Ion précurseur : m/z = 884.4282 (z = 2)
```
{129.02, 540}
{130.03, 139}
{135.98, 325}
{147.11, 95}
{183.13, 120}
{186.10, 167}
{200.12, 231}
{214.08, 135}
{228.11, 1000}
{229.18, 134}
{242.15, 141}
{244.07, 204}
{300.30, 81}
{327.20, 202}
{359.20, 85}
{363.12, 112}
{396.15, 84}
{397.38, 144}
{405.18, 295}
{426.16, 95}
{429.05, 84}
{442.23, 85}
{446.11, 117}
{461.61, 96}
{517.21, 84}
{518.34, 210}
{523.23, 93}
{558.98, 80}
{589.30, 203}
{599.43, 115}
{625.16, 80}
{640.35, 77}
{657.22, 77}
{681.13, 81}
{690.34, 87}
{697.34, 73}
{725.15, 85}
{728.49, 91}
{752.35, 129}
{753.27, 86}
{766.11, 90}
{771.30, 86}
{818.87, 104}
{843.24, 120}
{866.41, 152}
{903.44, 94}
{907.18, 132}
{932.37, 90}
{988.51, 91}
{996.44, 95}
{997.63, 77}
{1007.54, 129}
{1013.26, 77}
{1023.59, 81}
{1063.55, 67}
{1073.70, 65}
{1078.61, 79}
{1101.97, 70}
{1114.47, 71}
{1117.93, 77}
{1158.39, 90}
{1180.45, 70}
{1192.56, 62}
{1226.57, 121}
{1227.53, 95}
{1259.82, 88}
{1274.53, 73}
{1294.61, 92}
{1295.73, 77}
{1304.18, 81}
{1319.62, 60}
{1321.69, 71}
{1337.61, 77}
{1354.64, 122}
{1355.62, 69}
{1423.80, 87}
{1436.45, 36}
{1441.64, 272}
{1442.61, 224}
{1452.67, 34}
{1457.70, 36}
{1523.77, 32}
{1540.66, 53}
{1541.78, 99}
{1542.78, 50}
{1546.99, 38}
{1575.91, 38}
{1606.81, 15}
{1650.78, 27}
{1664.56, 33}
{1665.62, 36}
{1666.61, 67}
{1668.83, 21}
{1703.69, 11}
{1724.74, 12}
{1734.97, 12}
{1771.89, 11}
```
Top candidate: INVSQDDIMYALKEE - firm
PTMs: none; Chemical formula: C76H122N18O28S; Matched intensity: 41%; Cleavages seen: 11 of 14; Precursor neutral mass: 1766.842 Da
Identified fragments: b2 228.11 | imm(Y) 135.98 | y3 405.18 | y12 1441.64 | a2 200.12 | y12 M+1 1442.61 | y4 518.34 | y5 589.30 | b3 327.20 | y7-NH3 866.41 | y6 752.35 | y11 1354.64 | y10 1226.57 | y8 996.44 | y10 M+1 1227.53 | a9 988.51 | y7^2+ 442.23 | b4-H2O 396.15 | b6-NH3 640.35 | y8 M+1 997.63 | y11-NH3 1337.61 | b6 657.22 | y11 M+1 1355.62 | y13 1540.66 | y13-NH3 1523.77

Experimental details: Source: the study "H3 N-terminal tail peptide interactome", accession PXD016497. The sample analysed here came from Xenopus laevis. The sample: material: egg extract; extract: biotinylated H3.3 N-terminal tail peptide pull-down, streptavidin beads. Protease for the digest: trypsin. Spectra were recorded on Orbitrap Fusion using HCD fragmentation. Fragments were measured at unit resolution, so match them within 0.5 m/z.